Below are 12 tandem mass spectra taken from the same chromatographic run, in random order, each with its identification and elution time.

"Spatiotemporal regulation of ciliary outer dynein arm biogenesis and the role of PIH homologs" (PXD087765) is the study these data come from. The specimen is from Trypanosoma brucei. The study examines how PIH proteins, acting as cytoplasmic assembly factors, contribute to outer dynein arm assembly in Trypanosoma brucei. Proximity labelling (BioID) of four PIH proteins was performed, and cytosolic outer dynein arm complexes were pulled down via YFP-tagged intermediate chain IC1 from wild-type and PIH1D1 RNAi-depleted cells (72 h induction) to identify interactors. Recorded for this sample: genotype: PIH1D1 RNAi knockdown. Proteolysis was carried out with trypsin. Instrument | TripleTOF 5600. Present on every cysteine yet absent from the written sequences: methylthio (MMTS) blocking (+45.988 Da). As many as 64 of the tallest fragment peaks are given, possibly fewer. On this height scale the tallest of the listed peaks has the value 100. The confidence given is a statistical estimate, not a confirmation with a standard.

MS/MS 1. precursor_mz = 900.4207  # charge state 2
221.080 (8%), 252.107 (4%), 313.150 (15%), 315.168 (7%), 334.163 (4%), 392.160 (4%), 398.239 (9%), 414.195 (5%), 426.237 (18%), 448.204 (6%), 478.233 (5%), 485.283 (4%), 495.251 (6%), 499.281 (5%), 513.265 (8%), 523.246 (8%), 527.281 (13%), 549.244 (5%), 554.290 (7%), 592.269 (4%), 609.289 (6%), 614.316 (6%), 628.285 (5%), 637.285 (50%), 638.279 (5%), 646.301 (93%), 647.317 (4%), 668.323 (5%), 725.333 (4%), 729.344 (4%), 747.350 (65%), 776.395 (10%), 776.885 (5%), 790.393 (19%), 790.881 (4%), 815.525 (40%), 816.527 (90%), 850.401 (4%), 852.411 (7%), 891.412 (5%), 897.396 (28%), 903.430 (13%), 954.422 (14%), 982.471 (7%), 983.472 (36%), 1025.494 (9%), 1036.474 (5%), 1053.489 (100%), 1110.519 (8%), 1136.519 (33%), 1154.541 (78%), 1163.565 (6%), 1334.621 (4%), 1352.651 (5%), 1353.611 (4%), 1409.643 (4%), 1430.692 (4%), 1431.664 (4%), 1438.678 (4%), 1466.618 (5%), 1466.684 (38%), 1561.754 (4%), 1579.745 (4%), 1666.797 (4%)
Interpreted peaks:
- 221.080: y2
- 334.163: y3
- 448.204: y5
- 549.244: y6
- 646.301: y7
- 747.350: y8
- 903.430: y10
- 1163.565: y12
- 523.246: b4
- 637.285: b5
- 897.396: b7
- 954.422: b8
- 1053.489: b9
- 1154.541: b10
- 1352.651: b12
- 1409.643: b13
- 1466.684: b14
- 1579.745: b15
- 790.393: b15++
- 1666.797: b16
- 628.285: y7-H2O
- 729.344: y8-H2O
- 1036.474: b9-NH3
- 1136.519: b10-H2O
- 1334.621: b12-H2O
- 668.323: b12-NH3++
- 725.333: b14-NH3++
- 1561.754: b15-H2O
- 495.251: a4
- 609.289: a5
- 1025.494: a9
- 1438.678: a14
- 891.412: prec-H2O++
- 252.107: int. HN
- 313.150: int. PTGG
- 315.168: int. GGIS
- 426.237: int. PTGGI
- 513.265: int. PTGGIS
- 638.279: b5 13C
Sequence: AWQHNPYGVTPTGGISD
Confidence in the match: confident, 99%
Retention time: 31.5 min

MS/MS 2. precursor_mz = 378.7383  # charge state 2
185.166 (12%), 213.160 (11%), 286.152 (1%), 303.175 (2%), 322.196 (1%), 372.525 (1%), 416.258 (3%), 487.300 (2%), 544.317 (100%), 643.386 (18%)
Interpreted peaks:
- 303.175: y2
- 416.258: y3
- 487.300: y4
- 544.317: y5
- 643.386: y6
- 322.196: y6++
- 213.160: b2
- 286.152: y2-NH3
- 185.166: a2
Sequence: IVGALQR
Confidence in the match: confident, 99%
Retention time: 11.5 min

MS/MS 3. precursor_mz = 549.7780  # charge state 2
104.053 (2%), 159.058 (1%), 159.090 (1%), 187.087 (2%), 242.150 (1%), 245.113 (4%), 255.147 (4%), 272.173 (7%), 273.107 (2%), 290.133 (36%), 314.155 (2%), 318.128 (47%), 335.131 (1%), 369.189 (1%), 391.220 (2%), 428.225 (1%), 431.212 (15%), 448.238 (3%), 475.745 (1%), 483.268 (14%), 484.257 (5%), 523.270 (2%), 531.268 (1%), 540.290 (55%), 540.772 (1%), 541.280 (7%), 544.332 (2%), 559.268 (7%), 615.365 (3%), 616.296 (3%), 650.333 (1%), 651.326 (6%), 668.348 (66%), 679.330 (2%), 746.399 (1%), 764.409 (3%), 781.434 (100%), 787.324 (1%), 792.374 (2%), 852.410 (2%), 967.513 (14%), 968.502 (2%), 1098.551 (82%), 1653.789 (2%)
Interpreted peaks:
- 272.173: y2
- 483.268: y4
- 540.290: y5
- 668.348: y6
- 781.434: y7
- 391.220: y7++
- 967.513: y8
- 484.257: y8++
- 318.128: b2
- 431.212: b3
- 559.268: b4
- 616.296: b5
- 255.147: y2-NH3
- 369.189: y3-NH3
- 651.326: y6-NH3
- 764.409: y7-NH3
- 475.745: y8-NH3++
- 290.133: a2
- 540.772: prec-H2O++
- 1098.551: prec
- 242.150: int. LQ
- 428.225: int. WLQ
- 104.053: M immonium
- 159.090: W immonium
- 968.502: y8 13C
Sequence: MWLQGPNPR
Confidence in the match: confident, 99%
Retention time: 26.6 min

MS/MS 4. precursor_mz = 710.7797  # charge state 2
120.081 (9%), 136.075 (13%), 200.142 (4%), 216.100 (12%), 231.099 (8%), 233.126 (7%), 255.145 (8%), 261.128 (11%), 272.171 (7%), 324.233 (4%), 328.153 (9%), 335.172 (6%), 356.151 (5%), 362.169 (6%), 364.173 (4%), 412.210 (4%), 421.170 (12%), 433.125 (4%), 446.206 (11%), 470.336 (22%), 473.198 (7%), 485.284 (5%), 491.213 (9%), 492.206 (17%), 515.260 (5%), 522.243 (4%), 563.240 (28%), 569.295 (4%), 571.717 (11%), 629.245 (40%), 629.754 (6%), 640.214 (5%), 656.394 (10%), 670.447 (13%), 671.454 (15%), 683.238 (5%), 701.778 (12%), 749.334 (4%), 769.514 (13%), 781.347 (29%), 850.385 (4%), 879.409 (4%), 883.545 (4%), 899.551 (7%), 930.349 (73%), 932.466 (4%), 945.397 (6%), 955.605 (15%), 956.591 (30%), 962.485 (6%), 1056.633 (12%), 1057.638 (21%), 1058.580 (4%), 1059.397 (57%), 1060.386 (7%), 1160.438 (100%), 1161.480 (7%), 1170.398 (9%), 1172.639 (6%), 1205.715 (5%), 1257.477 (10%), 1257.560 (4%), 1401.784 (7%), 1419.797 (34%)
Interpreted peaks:
- 272.171: y2
- 421.170: y3
- 492.206: y4
- 563.240: y5
- 781.347: y7
- 930.349: y8
- 1059.397: y9
- 1160.438: y10
- 1257.477: y11
- 629.245: y11++
- 261.128: b2
- 362.169: b3
- 491.213: b4
- 640.214: b5
- 255.145: y2-NH3
- 571.717: y10-H2O++
- 473.198: b4-H2O
- 233.126: a2
- 701.778: prec-H2O++
- 231.099: int. TE
- 328.153: int. PTE
- 120.081: F immonium
- 136.075: Y immonium
- 629.754: y11++ 13C
- 1060.386: y9 13C
Sequence: YPTECAFAACPR
Confidence in the match: confident, 99%
Retention time: 46.7 min

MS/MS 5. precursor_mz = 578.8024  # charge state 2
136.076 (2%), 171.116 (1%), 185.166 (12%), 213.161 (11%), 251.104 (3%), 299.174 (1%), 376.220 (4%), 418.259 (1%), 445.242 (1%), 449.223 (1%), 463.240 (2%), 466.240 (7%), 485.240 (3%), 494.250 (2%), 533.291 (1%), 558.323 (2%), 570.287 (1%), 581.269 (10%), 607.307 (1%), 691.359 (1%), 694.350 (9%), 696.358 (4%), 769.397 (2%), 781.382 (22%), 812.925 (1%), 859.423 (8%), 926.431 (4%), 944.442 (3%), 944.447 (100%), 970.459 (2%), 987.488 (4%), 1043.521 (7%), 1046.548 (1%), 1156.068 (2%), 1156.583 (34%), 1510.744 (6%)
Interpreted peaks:
- 466.240: y3
- 581.269: y4
- 694.350: y5
- 781.382: y6
- 944.447: y7
- 1043.521: y8
- 213.161: b2
- 376.220: b3
- 463.240: b4
- 691.359: b6
- 449.223: y3-NH3
- 926.431: y7-H2O
- 445.242: b4-H2O
- 558.323: b5-H2O
- 185.166: a2
- 570.287: prec-NH3++
- 1156.583: prec
- 251.104: int. YS
- 136.076: Y immonium
Sequence: IVYSLDYQR
Confidence in the match: confident, 99%
Another precursor seems to contribute: GLQYYDISAK, 2+, precursor 579.30. Ions: b2 171.116, b3 299.174, y4 418.259, y5 533.291, y6 696.358, y7 859.423, y8 987.488
Retention time: 27.5 min

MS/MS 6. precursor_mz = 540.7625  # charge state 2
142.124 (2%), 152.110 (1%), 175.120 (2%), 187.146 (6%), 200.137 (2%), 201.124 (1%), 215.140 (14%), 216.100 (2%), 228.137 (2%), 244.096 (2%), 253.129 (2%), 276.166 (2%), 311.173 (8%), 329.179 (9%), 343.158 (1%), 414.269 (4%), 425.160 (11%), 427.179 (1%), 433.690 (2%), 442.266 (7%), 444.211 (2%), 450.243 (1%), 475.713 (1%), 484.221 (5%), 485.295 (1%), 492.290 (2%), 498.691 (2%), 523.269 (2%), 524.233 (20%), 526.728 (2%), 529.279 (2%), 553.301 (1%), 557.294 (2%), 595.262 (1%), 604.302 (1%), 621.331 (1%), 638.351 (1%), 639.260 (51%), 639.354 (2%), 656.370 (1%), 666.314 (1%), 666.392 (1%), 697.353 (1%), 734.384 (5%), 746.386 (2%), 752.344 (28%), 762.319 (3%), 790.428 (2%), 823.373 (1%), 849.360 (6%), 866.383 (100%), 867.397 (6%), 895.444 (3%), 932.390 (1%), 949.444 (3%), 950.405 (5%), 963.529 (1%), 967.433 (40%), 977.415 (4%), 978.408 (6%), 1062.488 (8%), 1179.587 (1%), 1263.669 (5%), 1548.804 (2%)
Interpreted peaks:
- 175.120: y1
- 276.166: y2
- 425.160: y3
- 524.233: y4
- 639.260: y5
- 752.344: y6
- 866.383: y7
- 433.690: y7++
- 967.433: y8
- 484.221: y8++
- 215.140: b2
- 329.179: b3
- 442.266: b4
- 557.294: b5
- 656.370: b6
- 849.360: y7-NH3
- 950.405: y8-NH3
- 475.713: y8-NH3++
- 311.173: b3-H2O
- 638.351: b6-H2O
- 187.146: a2
- 414.269: a4
- 200.137: int. NL-CO
- 216.100: int. TN
- 228.137: int. NL
- 343.158: int. NLD
- 444.211: int. TNLD
- 867.397: y7 13C
Sequence: ITNLDVCTR
Confidence in the match: confident, 99%
Retention time: 30.2 min

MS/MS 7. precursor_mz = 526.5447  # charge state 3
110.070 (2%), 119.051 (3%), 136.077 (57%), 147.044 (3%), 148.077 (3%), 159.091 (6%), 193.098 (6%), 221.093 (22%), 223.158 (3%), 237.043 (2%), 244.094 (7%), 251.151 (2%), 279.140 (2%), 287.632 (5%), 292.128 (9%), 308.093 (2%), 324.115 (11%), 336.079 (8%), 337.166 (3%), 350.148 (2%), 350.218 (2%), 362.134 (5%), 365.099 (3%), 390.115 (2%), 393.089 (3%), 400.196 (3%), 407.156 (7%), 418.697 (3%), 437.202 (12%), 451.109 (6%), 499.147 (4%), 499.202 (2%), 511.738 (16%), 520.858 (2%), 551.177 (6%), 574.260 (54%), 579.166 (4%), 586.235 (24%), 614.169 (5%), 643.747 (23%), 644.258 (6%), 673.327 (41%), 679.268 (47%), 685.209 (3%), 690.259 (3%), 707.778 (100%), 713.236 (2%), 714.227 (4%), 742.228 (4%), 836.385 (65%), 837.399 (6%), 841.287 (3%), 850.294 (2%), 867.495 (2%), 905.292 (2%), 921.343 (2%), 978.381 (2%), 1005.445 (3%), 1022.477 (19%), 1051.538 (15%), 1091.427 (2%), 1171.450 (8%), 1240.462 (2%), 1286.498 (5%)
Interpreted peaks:
- 324.115: y2
- 437.202: y3
- 574.260: y4
- 287.632: y4++
- 673.327: y5
- 337.166: y5++
- 836.385: y6
- 418.697: y6++
- 1022.477: y7
- 511.738: y7++
- 1171.450: y8
- 586.235: y8++
- 1286.498: y9
- 643.747: y9++
- 679.268: y10++
- 707.778: y11++
- 221.093: b2
- 292.128: b3
- 407.156: b4
- 742.228: b6
- 905.292: b7
- 1005.445: y7-NH3
- 193.098: a2
- 714.227: a6
- 520.858: prec-NH3+++
- 223.158: int. HI-CO
- 244.094: int. GAD
- 251.151: int. HI
- 308.093: int. CW-CO
- 336.079: int. CW
- 350.148: int. WY
- 350.218: int. VHI
- 393.089: int. GADC
- 400.196: int. YVH
- 451.109: int. DCW
- 499.147: int. CWY
- 614.169: int. DCWY
- 110.070: H immonium
- 136.077: Y immonium
- 159.091: W immonium
- 644.258: y9++ 13C
- 837.399: y6 13C
Sequence: YGADCWYVHICR
Confidence in the match: confident, 99%
Retention time: 49.0 min

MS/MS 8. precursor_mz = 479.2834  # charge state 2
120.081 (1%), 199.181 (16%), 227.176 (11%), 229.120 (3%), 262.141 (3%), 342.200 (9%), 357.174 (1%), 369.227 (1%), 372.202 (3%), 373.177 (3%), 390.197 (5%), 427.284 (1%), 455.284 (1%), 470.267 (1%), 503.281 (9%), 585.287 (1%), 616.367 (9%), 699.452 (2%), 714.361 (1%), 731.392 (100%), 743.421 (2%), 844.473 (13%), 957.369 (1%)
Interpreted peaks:
- 262.141: y2
- 390.197: y3
- 503.281: y4
- 616.367: y5
- 731.392: y6
- 844.473: y7
- 227.176: b2
- 342.200: b3
- 455.284: b4
- 373.177: y3-NH3
- 714.361: y6-NH3
- 199.181: a2
- 427.284: a4
- 229.120: int. ID
- 357.174: int. IQD
- 470.267: int. DLIQ
Sequence: LIDLIQDK
Confidence in the match: confident, 99%
Retention time: 30.4 min

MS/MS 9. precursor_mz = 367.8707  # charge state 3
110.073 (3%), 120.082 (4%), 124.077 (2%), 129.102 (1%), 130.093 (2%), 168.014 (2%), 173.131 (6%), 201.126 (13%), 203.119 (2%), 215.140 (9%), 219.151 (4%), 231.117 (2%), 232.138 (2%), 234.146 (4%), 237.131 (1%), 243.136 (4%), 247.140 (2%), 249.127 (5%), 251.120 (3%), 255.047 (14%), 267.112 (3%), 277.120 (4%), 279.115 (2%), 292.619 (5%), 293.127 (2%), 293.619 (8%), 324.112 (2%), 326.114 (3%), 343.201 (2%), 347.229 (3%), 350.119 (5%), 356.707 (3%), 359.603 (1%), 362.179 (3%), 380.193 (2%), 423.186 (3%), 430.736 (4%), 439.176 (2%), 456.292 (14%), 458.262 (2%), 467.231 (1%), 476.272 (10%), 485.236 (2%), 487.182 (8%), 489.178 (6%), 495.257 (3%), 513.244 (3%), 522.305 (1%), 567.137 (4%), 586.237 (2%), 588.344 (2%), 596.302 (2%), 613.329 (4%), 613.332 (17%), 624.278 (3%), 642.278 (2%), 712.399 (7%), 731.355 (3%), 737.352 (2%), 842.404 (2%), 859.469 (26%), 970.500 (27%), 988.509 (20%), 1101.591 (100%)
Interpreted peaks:
- 234.146: y2
- 347.229: y3
- 476.272: y4
- 613.332: y5
- 712.399: y6
- 356.707: y6++
- 859.469: y7
- 988.509: y8
- 243.136: b2
- 129.102: y1-H2O
- 458.262: y4-H2O
- 596.302: y5-NH3
- 970.500: y8-H2O
- 215.140: a2
- 1101.591: prec
- 362.179: int. HEL-H2O
- 380.193: int. HEL
- 467.231: int. HELS
- 513.244: int. EFVH
- 110.073: H immonium
- 120.082: F immonium
Sequence: IEFVHELSK
Confidence in the match: confident, 99%
Retention time: 21.6 min

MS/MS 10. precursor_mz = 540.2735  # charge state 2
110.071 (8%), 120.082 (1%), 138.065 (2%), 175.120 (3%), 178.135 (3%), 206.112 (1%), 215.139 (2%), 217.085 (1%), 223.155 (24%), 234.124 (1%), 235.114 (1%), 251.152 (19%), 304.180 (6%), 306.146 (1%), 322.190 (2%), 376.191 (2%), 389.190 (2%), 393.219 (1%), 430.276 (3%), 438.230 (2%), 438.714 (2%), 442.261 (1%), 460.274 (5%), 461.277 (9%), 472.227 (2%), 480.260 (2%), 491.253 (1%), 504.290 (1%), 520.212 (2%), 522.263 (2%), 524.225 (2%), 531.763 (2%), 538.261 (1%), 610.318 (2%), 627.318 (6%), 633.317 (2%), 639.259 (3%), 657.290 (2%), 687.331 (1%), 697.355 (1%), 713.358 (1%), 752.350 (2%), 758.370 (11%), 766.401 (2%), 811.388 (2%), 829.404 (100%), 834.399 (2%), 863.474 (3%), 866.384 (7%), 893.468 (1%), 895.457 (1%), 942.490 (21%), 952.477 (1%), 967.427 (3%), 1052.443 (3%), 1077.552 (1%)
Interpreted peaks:
- 175.120: y1
- 480.260: y4
- 758.370: y6
- 829.404: y7
- 942.490: y8
- 251.152: b2
- 322.190: b3
- 687.331: b6
- 834.399: b7
- 811.388: y7-H2O
- 304.180: b3-H2O
- 223.155: a2
- 531.763: prec-NH3++
- 306.146: int. SFA
- 110.071: H immonium
- 120.082: F immonium
Sequence: HIAMFSFAR
Confidence in the match: confident, 99%
Another precursor seems to contribute: ITNLDVCTR, 2+, precursor 540.76. Ions: b2 215.139, b4 442.261, y5 639.259, y6 752.350, y7 866.384, y8 967.427
Retention time: 30.7 min

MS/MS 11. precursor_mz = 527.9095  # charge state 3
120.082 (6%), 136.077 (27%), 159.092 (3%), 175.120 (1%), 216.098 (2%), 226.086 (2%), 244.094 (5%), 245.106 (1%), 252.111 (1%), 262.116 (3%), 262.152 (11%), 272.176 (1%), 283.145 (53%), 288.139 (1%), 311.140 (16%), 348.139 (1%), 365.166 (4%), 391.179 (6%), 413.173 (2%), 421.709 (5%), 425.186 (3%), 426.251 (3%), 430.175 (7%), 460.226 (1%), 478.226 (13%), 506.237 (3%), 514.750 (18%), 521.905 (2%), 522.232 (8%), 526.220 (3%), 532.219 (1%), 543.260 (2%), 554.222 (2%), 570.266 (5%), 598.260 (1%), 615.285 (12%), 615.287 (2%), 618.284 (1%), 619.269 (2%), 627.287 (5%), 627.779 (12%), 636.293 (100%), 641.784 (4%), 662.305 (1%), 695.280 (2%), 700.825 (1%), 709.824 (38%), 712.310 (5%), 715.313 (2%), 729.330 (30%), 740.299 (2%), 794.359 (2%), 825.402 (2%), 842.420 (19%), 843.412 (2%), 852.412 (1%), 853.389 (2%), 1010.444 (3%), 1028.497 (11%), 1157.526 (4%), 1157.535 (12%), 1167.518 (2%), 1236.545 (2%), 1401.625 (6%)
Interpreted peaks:
- 175.120: y1
- 262.152: y2
- 478.226: y4
- 615.285: y5
- 729.330: y6
- 365.166: y6++
- 842.420: y7
- 421.709: y7++
- 1028.497: y8
- 514.750: y8++
- 1157.535: y9
- 636.293: y10++
- 709.824: y11++
- 311.140: b2
- 425.186: b3
- 554.222: b4
- 740.299: b5
- 853.389: b6
- 460.226: y4-H2O
- 598.260: y5-NH3
- 712.310: y6-NH3
- 825.402: y7-NH3
- 506.237: y8-NH3++
- 570.266: y9-H2O++
- 627.287: y10-H2O++
- 627.779: y10-NH3++
- 1401.625: y11-NH3
- 700.825: y11-H2O++
- 283.145: a2
- 521.905: prec-H2O+++
- 522.232: prec-NH3+++
- 216.098: int. NE-CO
- 226.086: int. NE-H2O
- 244.094: int. NE
- 252.111: int. NH
- 262.116: int. FN
- 430.175: int. NEW
- 543.260: int. NEWL
- 120.082: F immonium
- 136.077: Y immonium
- 159.092: W immonium
- 843.412: y7 13C
Sequence: YFNEWLNHSESR
Confidence in the match: confident, 99%
Retention time: 29.2 min

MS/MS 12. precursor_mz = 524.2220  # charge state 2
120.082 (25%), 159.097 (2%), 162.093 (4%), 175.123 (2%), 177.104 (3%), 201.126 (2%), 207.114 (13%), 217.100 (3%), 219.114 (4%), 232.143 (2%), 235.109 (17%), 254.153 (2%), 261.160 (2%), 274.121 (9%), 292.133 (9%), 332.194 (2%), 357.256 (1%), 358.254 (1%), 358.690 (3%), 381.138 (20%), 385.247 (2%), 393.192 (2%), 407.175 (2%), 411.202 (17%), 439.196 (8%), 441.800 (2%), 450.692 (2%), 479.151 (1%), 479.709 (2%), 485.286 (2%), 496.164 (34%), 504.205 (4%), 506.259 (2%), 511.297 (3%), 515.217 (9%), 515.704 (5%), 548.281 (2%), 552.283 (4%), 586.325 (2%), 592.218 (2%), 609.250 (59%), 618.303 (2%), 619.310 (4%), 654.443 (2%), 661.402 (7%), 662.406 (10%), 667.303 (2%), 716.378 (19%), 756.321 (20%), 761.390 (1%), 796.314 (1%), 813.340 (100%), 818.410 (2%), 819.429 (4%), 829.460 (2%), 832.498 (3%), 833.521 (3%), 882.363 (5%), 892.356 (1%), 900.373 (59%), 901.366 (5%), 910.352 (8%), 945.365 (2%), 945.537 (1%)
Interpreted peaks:
- 175.123: y1
- 232.143: y2
- 381.138: y3
- 496.164: y4
- 609.250: y5
- 756.321: y6
- 813.340: y7
- 407.175: y7++
- 900.373: y8
- 450.692: y8++
- 235.109: b2
- 292.133: b3
- 439.196: b4
- 552.283: b5
- 667.303: b6
- 592.218: y5-NH3
- 796.314: y7-NH3
- 882.363: y8-H2O
- 217.100: b2-H2O
- 274.121: b3-H2O
- 207.114: a2
- 411.202: a4
- 515.217: prec-H2O++
- 515.704: prec-NH3++
- 261.160: int. FI
- 120.082: F immonium
- 901.366: y8 13C
Sequence: FSGFIDCGR
Confidence in the match: confident, 99%
Retention time: 42.1 min